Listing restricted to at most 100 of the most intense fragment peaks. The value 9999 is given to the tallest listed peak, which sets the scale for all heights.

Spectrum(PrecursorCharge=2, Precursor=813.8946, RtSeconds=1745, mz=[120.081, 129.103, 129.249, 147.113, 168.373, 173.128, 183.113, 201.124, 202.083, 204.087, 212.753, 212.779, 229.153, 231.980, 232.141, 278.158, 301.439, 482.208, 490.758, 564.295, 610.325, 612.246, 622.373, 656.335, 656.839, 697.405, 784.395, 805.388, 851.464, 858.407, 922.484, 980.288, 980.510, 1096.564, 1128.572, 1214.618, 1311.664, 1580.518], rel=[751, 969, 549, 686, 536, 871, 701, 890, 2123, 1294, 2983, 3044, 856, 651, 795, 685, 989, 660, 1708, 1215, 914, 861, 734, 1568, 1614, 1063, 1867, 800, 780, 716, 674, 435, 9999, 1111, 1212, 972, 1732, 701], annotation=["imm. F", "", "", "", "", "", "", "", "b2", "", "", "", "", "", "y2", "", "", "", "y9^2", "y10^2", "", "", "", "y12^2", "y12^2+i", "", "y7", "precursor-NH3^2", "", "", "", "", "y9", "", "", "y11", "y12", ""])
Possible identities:
1) SNNPSFPVGC[Carbamidomethyl]HVVGR, 99%
Calculated mass: 1625.7733 Da | Intensity explained: 50% | Bond coverage: 7 of 14 | From protein: Prostaglandin reductase 1 (ptgr1.1, Q5PRB9) | Precursor neutral mass: 1625.775 Da | Stretches of unproven order: S1-N2, P7-V8, G9-V13, G14-R15

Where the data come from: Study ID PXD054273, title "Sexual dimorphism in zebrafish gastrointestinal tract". The biological material was derived from Danio rerio. Conditions of this sample: material: gastrointestinal tract. Digestion enzyme: trypsin. Spectra from Q Exactive HF, fragmentation method HCD.